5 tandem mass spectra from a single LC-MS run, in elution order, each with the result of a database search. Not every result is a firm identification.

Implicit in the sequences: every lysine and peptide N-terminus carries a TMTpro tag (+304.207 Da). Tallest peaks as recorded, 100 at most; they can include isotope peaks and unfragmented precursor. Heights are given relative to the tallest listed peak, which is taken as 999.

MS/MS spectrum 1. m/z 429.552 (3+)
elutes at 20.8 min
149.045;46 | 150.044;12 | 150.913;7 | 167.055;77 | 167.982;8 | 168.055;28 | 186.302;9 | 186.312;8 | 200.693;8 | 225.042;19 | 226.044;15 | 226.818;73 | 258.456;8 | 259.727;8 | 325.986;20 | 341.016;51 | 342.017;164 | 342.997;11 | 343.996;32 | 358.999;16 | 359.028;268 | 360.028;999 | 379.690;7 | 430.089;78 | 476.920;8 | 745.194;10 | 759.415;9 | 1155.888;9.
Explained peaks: nothing assigned
Suggested sequence: no confident match

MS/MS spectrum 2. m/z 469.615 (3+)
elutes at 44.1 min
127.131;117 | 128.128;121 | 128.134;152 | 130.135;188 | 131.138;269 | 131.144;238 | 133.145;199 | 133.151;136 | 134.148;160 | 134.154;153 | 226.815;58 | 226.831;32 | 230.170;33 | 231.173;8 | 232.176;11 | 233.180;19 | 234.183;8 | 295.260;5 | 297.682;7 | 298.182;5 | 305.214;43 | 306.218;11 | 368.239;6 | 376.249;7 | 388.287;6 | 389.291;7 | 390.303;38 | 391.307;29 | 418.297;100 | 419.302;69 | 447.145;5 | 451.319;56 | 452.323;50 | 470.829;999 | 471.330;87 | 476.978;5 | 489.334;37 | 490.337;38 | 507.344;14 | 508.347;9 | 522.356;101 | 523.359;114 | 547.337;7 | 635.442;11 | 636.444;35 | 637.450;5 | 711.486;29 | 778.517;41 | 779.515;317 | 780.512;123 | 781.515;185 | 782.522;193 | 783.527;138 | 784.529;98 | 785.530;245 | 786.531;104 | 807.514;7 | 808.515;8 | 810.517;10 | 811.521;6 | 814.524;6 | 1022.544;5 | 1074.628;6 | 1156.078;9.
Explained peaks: nothing assigned
Suggested sequence: unknown

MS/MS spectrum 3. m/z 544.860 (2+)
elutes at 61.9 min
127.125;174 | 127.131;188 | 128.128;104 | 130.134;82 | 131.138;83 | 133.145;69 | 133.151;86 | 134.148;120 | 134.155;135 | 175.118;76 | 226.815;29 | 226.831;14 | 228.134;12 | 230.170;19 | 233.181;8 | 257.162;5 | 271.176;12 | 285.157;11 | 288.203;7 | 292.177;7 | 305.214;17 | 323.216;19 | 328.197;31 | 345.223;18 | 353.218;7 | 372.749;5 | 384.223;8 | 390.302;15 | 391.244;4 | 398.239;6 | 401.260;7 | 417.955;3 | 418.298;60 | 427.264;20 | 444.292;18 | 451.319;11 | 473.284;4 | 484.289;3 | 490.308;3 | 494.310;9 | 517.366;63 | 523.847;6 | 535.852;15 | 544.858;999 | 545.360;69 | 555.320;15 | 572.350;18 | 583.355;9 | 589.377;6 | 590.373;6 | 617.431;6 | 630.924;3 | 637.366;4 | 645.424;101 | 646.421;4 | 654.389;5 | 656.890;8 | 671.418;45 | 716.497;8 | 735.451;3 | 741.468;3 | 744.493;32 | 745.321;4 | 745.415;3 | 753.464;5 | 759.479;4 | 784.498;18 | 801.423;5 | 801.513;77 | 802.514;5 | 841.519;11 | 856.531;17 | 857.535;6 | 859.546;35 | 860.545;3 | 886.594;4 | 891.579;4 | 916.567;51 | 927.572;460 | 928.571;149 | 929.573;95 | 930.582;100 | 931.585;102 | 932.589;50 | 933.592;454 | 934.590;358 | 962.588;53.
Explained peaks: 175.118 is y1 +R, 288.203 is y2 +I, 345.223 is y3 +G, 444.292 is y4 +V, 572.350 is y5 +Q, 671.418 is y6 +V, 418.298 is b1 +L, 517.366 is b2 +V, 645.424 is b3 +Q, 744.493 is b4 +V, 801.513 is b5 +G, 271.176 is y2-NH3, 328.197 is y3-NH3, 427.264 is y4-NH3, 555.320 is y5-NH3, 654.389 is y6-NH3, 390.302 is a1, 617.431 is a3, 716.497 is a4, 535.852 is p-H2O(2+), 544.858 is p(2+), 285.157 is int. QVG, 384.223 is int. VQVG, 398.239 is int. QVGI, 305.214 is cleaved tag, 127.125 is reporter, 127.131 is reporter, 128.128 is reporter, 130.134 is reporter, 131.138 is reporter, 133.145 is reporter, 133.151 is reporter, 134.148 is reporter, 134.155 is reporter, 545.360 is p(2+) 13C, 802.514 is b5 13C
Suggested sequence: LVQVGIR, 0.95
Bond coverage: 6 of 6; Source protein: Putative arginase (Bd0356, Q6MQV0); Residues: 211-217; Taxon: Bdellovibrio bacteriovorus; Stretches of unproven order: none

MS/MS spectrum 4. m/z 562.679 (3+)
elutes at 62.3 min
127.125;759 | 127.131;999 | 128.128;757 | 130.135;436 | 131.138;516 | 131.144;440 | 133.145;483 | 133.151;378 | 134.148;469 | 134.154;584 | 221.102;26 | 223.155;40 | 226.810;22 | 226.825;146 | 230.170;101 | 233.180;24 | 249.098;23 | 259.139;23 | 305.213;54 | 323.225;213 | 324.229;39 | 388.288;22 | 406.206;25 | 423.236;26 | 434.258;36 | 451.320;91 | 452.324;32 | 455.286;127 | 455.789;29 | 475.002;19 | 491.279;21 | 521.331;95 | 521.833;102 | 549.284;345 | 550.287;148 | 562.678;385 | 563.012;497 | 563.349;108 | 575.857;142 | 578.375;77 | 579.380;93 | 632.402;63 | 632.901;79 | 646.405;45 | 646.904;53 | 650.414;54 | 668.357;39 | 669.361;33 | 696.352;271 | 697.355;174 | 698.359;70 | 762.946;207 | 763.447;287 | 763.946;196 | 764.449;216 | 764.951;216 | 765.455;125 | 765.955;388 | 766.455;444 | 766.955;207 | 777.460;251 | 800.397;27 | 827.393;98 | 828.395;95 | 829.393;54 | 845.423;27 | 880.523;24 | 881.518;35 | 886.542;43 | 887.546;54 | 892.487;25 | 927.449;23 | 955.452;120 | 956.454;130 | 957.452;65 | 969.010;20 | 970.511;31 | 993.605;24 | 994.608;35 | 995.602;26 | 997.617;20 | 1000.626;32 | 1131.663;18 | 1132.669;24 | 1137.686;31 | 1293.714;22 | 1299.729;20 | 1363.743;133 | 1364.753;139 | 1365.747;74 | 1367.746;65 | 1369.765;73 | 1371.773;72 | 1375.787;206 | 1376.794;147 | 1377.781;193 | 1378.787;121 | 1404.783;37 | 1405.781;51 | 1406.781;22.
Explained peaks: 423.236 is y3 +FTR, 777.460 is y6 +LQI, 892.487 is y7 +D, 455.286 is b3(2+) +GKD, 575.857 is b5(2+) +LQ, 632.402 is b6(2+) +I, 259.139 is y2-NH3, 406.206 is y3-NH3, 562.678 is p(3+), 305.213 is cleaved tag, 127.125 is reporter, 127.131 is reporter, 128.128 is reporter, 130.135 is reporter, 131.138 is reporter, 131.144 is reporter, 133.145 is reporter, 133.151 is reporter, 134.148 is reporter, 134.154 is reporter, 455.789 is b3(2+) 13C, 563.012 is p(3+) 13C, 563.349 is p(3+) 13C2, 632.901 is b6(2+) 13C
Suggested sequence: GKDLQIFTR, 0.45

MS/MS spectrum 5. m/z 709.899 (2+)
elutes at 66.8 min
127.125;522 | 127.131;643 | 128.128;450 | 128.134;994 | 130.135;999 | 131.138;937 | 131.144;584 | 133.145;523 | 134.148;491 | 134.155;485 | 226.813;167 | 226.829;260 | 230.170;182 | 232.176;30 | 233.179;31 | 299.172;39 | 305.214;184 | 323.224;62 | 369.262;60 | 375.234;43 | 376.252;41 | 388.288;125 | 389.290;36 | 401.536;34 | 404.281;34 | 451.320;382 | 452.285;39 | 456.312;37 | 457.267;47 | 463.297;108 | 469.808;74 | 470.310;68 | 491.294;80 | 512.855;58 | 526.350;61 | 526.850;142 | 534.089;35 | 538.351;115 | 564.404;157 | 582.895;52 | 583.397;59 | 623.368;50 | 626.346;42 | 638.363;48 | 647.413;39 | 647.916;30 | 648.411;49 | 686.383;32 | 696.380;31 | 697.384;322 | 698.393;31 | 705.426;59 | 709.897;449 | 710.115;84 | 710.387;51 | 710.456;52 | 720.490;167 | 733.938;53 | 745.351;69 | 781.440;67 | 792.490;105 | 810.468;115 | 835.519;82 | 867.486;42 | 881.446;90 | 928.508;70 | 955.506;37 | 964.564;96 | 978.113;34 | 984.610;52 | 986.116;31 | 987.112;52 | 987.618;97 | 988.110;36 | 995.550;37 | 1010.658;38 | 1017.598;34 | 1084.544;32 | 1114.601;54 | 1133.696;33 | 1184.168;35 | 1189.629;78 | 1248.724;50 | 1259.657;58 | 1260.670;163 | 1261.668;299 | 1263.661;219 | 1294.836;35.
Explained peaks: nothing assigned
Suggested sequence: unidentified

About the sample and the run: Organism of origin: Bdellovibrio bacteriovorus HD100. Proteins were proteolysed with trypsin. Instrument = Orbitrap Fusion Lumos.